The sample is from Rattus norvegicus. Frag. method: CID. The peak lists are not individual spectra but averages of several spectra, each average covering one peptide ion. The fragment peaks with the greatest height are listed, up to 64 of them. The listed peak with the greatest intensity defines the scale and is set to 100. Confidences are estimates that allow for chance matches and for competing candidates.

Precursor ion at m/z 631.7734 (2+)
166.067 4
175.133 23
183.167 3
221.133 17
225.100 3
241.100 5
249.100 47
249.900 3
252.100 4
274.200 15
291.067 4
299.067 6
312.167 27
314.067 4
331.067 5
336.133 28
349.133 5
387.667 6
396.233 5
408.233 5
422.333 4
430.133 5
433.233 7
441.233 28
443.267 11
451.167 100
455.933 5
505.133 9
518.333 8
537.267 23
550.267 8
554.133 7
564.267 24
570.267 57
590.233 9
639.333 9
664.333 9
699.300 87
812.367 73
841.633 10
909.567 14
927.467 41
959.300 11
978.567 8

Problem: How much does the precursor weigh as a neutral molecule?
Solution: M = (m/z − 1.00728) × 2 = 1261.532 Da.

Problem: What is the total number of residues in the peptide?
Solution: Number of residues: 10.

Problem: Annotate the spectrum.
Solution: 312.167 -> y2 +HR, 441.233 -> y3 +E, 570.267 -> y4 +E, 699.300 -> y5 +E, 812.367 -> y6 +L, 249.100 -> b2 +Q[Gln->pyro-Glu]H, 336.133 -> b3 +S, 451.167 -> b4 +D, 564.267 -> b5 +L, 225.100 -> int(HS)

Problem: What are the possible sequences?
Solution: Q[Gln->pyro-Glu]HSDLEEEHR (prob. 99%)

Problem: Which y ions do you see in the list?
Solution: y2, y3, y4, y5 and y6.

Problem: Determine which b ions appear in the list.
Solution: b2, b3, b4 and b5.

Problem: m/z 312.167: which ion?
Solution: m/z 312.167 is identified as y2, representing the last 2 residues (HR), charge 1+.